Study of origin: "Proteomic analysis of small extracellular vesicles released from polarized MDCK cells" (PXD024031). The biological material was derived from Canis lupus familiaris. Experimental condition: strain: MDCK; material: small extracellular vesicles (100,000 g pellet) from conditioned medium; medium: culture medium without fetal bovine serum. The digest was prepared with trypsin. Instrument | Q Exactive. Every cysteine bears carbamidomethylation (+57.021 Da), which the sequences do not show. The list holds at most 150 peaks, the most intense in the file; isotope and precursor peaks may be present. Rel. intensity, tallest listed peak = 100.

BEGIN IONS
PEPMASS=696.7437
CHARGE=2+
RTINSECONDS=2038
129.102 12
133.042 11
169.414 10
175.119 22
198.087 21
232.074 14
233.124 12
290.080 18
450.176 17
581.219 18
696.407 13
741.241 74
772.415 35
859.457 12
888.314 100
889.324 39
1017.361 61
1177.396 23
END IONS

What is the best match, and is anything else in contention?
GSACEFCMCDR [confident, 99%]

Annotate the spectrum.
888.314 y6; 741.241 y5; 1017.361 y7; 889.324 y6 iso1; 1177.396 y8; 175.119 y1; 198.087 b3-H2O; 581.219 y4; 290.080 internal CE; 450.176 y3; 232.074 internal AC; 133.042 C(cam) immonium

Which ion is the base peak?
That's y6 at m/z 888.314, in other words the last 6 residues (FCMCDR), charge 1+.